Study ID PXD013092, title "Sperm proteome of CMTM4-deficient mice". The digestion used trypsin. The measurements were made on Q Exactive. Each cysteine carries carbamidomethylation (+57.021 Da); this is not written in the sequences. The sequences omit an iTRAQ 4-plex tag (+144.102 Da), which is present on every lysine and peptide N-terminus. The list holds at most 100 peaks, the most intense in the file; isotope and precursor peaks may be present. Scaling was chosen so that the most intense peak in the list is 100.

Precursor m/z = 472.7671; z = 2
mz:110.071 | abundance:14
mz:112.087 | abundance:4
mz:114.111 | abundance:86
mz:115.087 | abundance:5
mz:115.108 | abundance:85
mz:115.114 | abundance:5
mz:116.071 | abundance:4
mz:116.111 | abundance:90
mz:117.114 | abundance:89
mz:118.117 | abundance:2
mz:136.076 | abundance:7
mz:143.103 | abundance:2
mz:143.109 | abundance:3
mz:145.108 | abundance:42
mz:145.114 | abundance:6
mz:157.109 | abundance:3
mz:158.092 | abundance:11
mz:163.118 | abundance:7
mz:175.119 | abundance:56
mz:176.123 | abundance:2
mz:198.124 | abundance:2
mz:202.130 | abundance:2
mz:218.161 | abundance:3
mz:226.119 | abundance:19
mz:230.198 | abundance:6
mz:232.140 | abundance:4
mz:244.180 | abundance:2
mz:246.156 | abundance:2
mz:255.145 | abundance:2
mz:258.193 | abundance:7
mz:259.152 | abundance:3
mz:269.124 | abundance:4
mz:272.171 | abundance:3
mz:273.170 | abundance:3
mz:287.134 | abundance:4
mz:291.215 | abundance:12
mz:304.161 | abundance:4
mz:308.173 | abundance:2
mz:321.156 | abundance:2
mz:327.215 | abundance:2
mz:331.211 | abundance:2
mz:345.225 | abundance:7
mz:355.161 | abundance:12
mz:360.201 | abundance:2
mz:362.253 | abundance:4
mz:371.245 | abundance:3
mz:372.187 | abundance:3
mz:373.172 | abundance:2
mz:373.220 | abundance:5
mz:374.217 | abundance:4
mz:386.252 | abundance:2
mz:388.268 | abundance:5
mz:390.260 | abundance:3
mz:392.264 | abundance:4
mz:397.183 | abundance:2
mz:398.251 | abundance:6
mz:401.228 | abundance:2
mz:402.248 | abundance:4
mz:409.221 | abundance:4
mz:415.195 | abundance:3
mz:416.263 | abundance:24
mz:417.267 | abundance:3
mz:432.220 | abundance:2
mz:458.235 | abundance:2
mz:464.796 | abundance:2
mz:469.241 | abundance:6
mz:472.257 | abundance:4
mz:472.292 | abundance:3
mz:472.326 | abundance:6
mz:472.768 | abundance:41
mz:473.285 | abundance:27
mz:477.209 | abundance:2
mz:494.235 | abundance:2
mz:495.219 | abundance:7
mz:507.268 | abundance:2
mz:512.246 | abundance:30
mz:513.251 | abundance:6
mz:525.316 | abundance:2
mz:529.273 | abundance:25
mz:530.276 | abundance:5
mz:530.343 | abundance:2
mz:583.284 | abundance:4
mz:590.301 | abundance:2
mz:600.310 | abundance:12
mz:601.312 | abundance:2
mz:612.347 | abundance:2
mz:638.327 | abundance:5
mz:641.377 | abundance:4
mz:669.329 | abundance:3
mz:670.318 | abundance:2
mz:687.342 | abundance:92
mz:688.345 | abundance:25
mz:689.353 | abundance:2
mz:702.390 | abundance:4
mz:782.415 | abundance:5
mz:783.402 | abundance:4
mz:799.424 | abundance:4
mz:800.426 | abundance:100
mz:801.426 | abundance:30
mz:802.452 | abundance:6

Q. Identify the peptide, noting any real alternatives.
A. ISAPQER
Match confidence: 0.99
Next best: none

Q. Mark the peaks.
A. 175.119 (y1 +R) | 304.161 (y2 +E) | 432.220 (y3 +Q) | 529.273 (y4 +P) | 600.310 (y5 +A) | 687.342 (y6 +S) | 258.193 (b1 +I) | 345.225 (b2 +S) | 416.263 (b3 +A) | 641.377 (b5 +PQ) | 157.109 (y1-H2O) | 158.092 (y1-NH3) | 287.134 (y2-NH3) | 415.195 (y3-NH3) | 512.246 (y4-NH3) | 583.284 (y5-NH3) | 669.329 (y6-H2O) | 670.318 (y6-NH3) | 327.215 (b2-H2O) | 398.251 (b3-H2O) | 230.198 (a1) | 388.268 (a3) | 472.768 (precursor++) | 198.124 (int PQ-CO) | 226.119 (int PQ) | 355.161 (int PQE) | 112.087 (R-NH3 immonium) | 145.108 (tag ion) | 114.111 (reporter) | 115.108 (reporter) | 115.114 (reporter) | 116.111 (reporter) | 117.114 (reporter) | 118.117 (reporter M+1) | 176.123 (y1 M+1) | 417.267 (b3 M+1) | 513.251 (y4-NH3 M+1) | 530.276 (y4 M+1) | 601.312 (y5 M+1) | 688.345 (y6 M+1) | 689.353 (y6 M+2)

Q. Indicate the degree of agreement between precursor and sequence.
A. Against the calculated m/z of 472.7677, the error is -1.3 ppm.

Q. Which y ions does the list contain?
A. y1, y2, y3, y4, y5 and y6.

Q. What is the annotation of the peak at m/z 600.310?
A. The annotation at m/z 600.310 is y5, which stands for the last 5 residues (APQER), charge 1+.

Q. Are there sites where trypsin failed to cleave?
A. Zero missed sites.